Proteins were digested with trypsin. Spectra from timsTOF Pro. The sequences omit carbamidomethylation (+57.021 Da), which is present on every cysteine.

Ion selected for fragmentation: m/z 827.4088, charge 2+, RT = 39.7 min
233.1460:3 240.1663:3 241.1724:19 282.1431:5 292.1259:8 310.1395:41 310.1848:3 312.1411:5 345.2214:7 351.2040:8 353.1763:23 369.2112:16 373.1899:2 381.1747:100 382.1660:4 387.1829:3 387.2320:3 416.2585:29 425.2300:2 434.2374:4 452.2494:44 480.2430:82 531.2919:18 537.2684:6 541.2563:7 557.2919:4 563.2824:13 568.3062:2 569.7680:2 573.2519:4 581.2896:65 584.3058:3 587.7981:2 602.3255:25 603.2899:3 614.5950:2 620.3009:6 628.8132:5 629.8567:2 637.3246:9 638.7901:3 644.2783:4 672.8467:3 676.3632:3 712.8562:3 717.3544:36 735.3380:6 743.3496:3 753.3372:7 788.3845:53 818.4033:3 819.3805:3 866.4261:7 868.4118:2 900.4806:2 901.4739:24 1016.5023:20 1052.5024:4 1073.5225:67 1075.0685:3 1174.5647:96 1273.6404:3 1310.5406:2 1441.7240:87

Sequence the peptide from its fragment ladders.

The precursor sits at m/z 827.4088 with charge 2+, so the neutral mass is 1652.803 Da.

For the y series, read from the C-terminus and start from water plus a proton (19.018):
y 345.2214: +326.2036 = residues left unassigned
y 416.2585: +71.0371 = A
y 531.2919: +115.0334 = D
y 602.3255: +71.0336 = A
y 717.3544: +115.0289 = D
y 788.3845: +71.0301 = A
y 901.4739: +113.0894 = L/I
y 1016.5023: +115.0284 = D
y 1073.5225: +57.0202 = G
y 1174.5647: +101.0422 = T
y 1273.6404: +99.0757 = V
y 1441.7240: +168.0836 = maybe A + P; order not shown
Last y -> MH+ (whole peptide): 212.09 = maybe D + P; order not shown

b series from the N-terminal end, starting value H+ (1.007):
b 310.1395: +309.1322 = residues left unassigned
b 381.1747: +71.0352 = A
b 480.2430: +99.0683 = V
b 581.2896: +101.0466 = T
b 753.3372: +172.0476 = maybe D + G; order not shown
b 866.4261: +113.0889 = L/I
b 1052.5024: +186.0763 = maybe W, or A + D, or E + G; order not shown

The complement of y 1441.7240 lies 97.05 from b 310.1395: P

Sequence with mass gaps: {212.09}PAVTGDLADADA{326.2036}. Any L could be I.

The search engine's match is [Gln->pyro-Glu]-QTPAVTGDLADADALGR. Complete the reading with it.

The gap of 212.09 is [Gln->pyro-Glu]-QT, calculated 212.080.
The gap of 326.2036 is LGR, calculated 326.207.
Total: 1652.801 Da calculated, 1652.803 Da from the precursor.

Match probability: 0.99
Assigned peaks: y3 at 345.22, y4 at 416.26, y5 at 531.29, y6 at 602.33, y7 at 717.35, y8 at 788.38, y9 at 901.47, y10 at 1016.50, y11 at 1073.52, y11++ at 537.27, y12 at 1174.56, y12++ at 587.80, y13 at 1273.64, y13++ at 637.32, y14++ at 672.85, y15 at 1441.72, b3 at 310.14, b4 at 381.17, b5 at 480.24, b6 at 581.29, b8 at 753.34, b9 at 866.43, b11 at 1052.50, y6-H2O at 584.31, y13-NH3++ at 628.81, y15-NH3++ at 712.86, b3-H2O at 292.13, b6-H2O at 563.28, b7-H2O at 620.30, b8-H2O at 735.34, a3 at 282.14, a5 at 452.25, parent-H2O++ at 818.40, TPAV internal at 369.21